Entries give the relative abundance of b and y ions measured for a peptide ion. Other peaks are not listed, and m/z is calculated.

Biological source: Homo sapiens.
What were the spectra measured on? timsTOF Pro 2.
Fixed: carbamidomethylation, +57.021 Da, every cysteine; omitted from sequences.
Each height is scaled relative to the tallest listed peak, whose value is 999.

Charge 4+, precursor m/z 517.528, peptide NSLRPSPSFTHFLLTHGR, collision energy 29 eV
mz: 232.140, int: 326 "y2"
mz: 369.199, int: 185 "y3"
mz: 422.245, int: 508 "y7++"
mz: 470.247, int: 673 "y4"
mz: 471.267, int: 425 "b4"
mz: 490.775, int: 560 "y8++"
mz: 541.299, int: 392 "y9++"
mz: 568.320, int: 317 "b5"
mz: 583.331, int: 844 "y5"
mz: 612.810, int: 317 "b11++"
mz: 614.833, int: 419 "y10++"
mz: 655.352, int: 814 "b6"
mz: 658.349, int: 343 "y11++"
mz: 686.344, int: 333 "b12++"
mz: 696.415, int: 887 "y6"
mz: 706.875, int: 336 "y12++"
mz: 750.391, int: 386 "y13++"
mz: 752.405, int: 214 "b7"
mz: 798.918, int: 307 "y14++"
mz: 799.428, int: 785 "b14++"
mz: 839.437, int: 162 "b8"
mz: 843.484, int: 999 "y7"
mz: 980.542, int: 475 "y8"
mz: 1081.590, int: 145 "y9"
mz: 1087.553, int: 297 "b10"

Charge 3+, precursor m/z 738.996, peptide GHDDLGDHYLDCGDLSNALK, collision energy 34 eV
mz: 260.197, int: 270 "y2"
mz: 310.115, int: 548 "b3"
mz: 331.234, int: 403 "y3"
mz: 424.170, int: 336 "b8++"
mz: 425.142, int: 551 "b4"
mz: 445.277, int: 369 "y4"
mz: 505.702, int: 999 "b9++"
mz: 532.309, int: 233 "y5"
mz: 538.226, int: 200 "b5"
mz: 562.244, int: 397 "b10++"
mz: 595.247, int: 403 "b6"
mz: 619.757, int: 427 "b11++"
mz: 645.393, int: 375 "y6"
mz: 684.827, int: 342 "y12++"
mz: 699.773, int: 500 "b12++"
mz: 710.274, int: 276 "b7"
mz: 728.283, int: 330 "b13++"
mz: 753.356, int: 339 "y13++"
mz: 760.420, int: 191 "y7"
mz: 785.797, int: 372 "b14++"
mz: 810.870, int: 281 "y14++"
mz: 817.441, int: 533 "y8"
mz: 839.380, int: 630 "y15++"
mz: 842.339, int: 309 "b15++"
mz: 847.333, int: 333 "b8"
mz: 885.855, int: 430 "b16++"
mz: 895.923, int: 442 "y16++"
mz: 942.876, int: 608 "b17++"
mz: 953.436, int: 372 "y17++"
mz: 977.472, int: 826 "y9"
mz: 978.395, int: 412 "b18++"
mz: 1010.396, int: 182 "b9"
mz: 1010.949, int: 633 "y18++"
mz: 1034.937, int: 248 "b19++"
mz: 1079.479, int: 306 "y19++"
mz: 1092.499, int: 424 "y10"
mz: 1123.480, int: 203 "b10"
mz: 1205.583, int: 672 "y11"
mz: 1238.507, int: 30 "b11"
mz: 1368.646, int: 215 "y12"

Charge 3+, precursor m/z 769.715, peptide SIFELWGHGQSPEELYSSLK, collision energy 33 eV
mz: 347.229, int: 424 "y3"
mz: 348.192, int: 763 "b3"
mz: 434.261, int: 715 "y4"
mz: 477.234, int: 702 "b4"
mz: 533.277, int: 854 "y9++"
mz: 576.793, int: 520 "y10++"
mz: 578.283, int: 654 "b10++"
mz: 590.318, int: 533 "b5"
mz: 621.799, int: 981 "b11++"
mz: 670.325, int: 630 "b12++"
mz: 710.408, int: 412 "y6"
mz: 737.862, int: 599 "y13++"
mz: 766.373, int: 618 "y14++"
mz: 776.398, int: 999 "b6"
mz: 839.451, int: 660 "y7"
mz: 859.413, int: 775 "y15++"
mz: 915.955, int: 805 "y16++"
mz: 968.494, int: 497 "y8"
mz: 970.478, int: 497 "b8"
mz: 980.476, int: 545 "y17++"
mz: 980.957, int: 279 "b17++"
mz: 1054.010, int: 745 "y18++"
mz: 1065.546, int: 612 "y9"
mz: 1152.578, int: 563 "y10"
mz: 1155.558, int: 182 "b10"
mz: 1242.590, int: 315 "b11"

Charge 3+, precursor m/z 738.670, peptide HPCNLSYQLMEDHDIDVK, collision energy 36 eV
mz: 246.181, int: 564 "y2"
mz: 355.158, int: 546 "b6++"
mz: 361.208, int: 218 "y3"
mz: 474.292, int: 422 "y4"
mz: 551.248, int: 466 "y9++"
mz: 589.319, int: 409 "y5"
mz: 607.790, int: 999 "y10++"
mz: 622.277, int: 284 "b5"
mz: 709.309, int: 533 "b6"
mz: 726.378, int: 284 "y6"
mz: 796.867, int: 409 "y13++"
mz: 841.405, int: 400 "y7"
mz: 870.859, int: 759 "b14++"
mz: 872.372, int: 222 "b7"
mz: 927.401, int: 293 "b15++"
mz: 970.448, int: 298 "y8"
mz: 984.914, int: 164 "b16++"
mz: 1000.431, int: 449 "b8"
mz: 1038.972, int: 284 "y17++"
mz: 1101.488, int: 670 "y9"
mz: 1113.515, int: 275 "b9"
mz: 1214.572, int: 142 "y10"
mz: 1342.631, int: 240 "y11"

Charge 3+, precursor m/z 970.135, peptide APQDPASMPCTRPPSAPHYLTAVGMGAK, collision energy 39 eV
mz: 412.183, int: 999 "b4"
mz: 463.233, int: 719 "y5"
mz: 562.302, int: 831 "y6"
mz: 656.792, int: 591 "b12++"
mz: 798.345, int: 519 "b8"
mz: 927.488, int: 855 "y18++"
mz: 1056.030, int: 719 "y20++"
mz: 1249.111, int: 591 "y24++"
mz: 1306.625, int: 576 "y25++"
mz: 1370.654, int: 935 "y26++"

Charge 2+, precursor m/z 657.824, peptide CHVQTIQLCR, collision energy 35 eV
mz: 298.097, int: 602 "b2"
mz: 335.150, int: 682 "y2"
mz: 397.165, int: 757 "b3"
mz: 448.234, int: 769 "y3"
mz: 525.224, int: 633 "b4"
mz: 576.292, int: 838 "y4"
mz: 626.271, int: 534 "b5"
mz: 689.376, int: 645 "y5"
mz: 739.356, int: 422 "b6"
mz: 790.424, int: 999 "y6"
mz: 867.414, int: 484 "b7"
mz: 918.483, int: 757 "y7"
mz: 980.498, int: 155 "b8"
mz: 1017.551, int: 496 "y8"

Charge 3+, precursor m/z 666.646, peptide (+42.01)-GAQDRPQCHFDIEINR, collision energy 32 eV
mz: 402.246, int: 332 "y3"
mz: 531.289, int: 483 "y4"
mz: 546.736, int: 191 "b9++"
mz: 570.263, int: 261 "b5"
mz: 644.373, int: 355 "y5"
mz: 667.316, int: 999 "b6"
mz: 677.783, int: 255 "b11++"
mz: 759.400, int: 205 "y6"
mz: 792.889, int: 315 "y12++"
mz: 795.374, int: 288 "b7"
mz: 855.389, int: 365 "b14++"
mz: 906.468, int: 339 "y7"
mz: 955.405, int: 241 "b8"

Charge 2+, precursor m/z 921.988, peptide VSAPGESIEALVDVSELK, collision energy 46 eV
mz: 476.271, int: 921 "y4"
mz: 690.367, int: 650 "y6"
mz: 789.435, int: 504 "y7"
mz: 902.519, int: 882 "y8"
mz: 941.457, int: 815 "b10"
mz: 1102.599, int: 999 "y10"

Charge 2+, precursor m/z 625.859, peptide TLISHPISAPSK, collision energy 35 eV
mz: 331.198, int: 856 "y3"
mz: 552.314, int: 454 "b5"
mz: 602.351, int: 482 "y6"
mz: 649.367, int: 459 "b6"
mz: 699.404, int: 999 "y7"
mz: 836.462, int: 362 "y8"
mz: 849.483, int: 539 "b8"
mz: 920.520, int: 396 "b9"
mz: 923.495, int: 655 "y9"
mz: 1036.579, int: 574 "y10"

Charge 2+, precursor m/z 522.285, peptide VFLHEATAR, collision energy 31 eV
mz: 247.144, int: 356 "b2"
mz: 418.241, int: 318 "y4"
mz: 547.283, int: 436 "y5"
mz: 626.330, int: 191 "b5"
mz: 684.342, int: 999 "y6"
mz: 797.426, int: 605 "y7"
mz: 798.414, int: 241 "b7"
mz: 944.495, int: 245 "y8"

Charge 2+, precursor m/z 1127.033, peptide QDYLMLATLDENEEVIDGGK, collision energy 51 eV
mz: 376.183, int: 760 "y4"
mz: 407.156, int: 999 "b3"
mz: 520.240, int: 956 "b4"
mz: 651.281, int: 709 "b5"
mz: 764.365, int: 802 "b6"
mz: 835.402, int: 837 "b7"
mz: 936.450, int: 487 "b8"
mz: 1204.533, int: 794 "y11"
mz: 1418.665, int: 658 "y13"

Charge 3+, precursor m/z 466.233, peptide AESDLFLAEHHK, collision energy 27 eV
mz: 550.273, int: 515 "y4"
mz: 621.310, int: 500 "y5"
mz: 663.328, int: 999 "y11++"
mz: 734.394, int: 371 "y6"
mz: 881.463, int: 391 "y7"
mz: 994.547, int: 494 "y8"

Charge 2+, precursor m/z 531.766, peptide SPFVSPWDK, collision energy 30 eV
mz: 262.140, int: 786 "y2"
mz: 448.219, int: 804 "y3"
mz: 545.272, int: 999 "y4"
mz: 632.304, int: 620 "y5"
mz: 731.372, int: 709 "y6"
mz: 878.441, int: 963 "y7"

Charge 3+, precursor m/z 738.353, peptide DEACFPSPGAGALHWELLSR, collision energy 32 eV
mz: 262.151, int: 272 "y2"
mz: 316.114, int: 448 "b3"
mz: 476.145, int: 383 "b4"
mz: 488.319, int: 268 "y4"
mz: 617.362, int: 360 "y5"
mz: 623.213, int: 291 "b5"
mz: 626.844, int: 999 "y11++"
mz: 655.354, int: 432 "y12++"
mz: 703.881, int: 562 "y13++"
mz: 747.397, int: 299 "y14++"
mz: 795.923, int: 651 "y15++"
mz: 803.441, int: 628 "y6"
mz: 869.457, int: 750 "y16++"
mz: 940.500, int: 302 "y7"
mz: 949.473, int: 222 "y17++"
mz: 984.991, int: 295 "y18++"
mz: 1124.621, int: 379 "y9"
mz: 1181.643, int: 184 "y10"
mz: 1309.701, int: 138 "y12"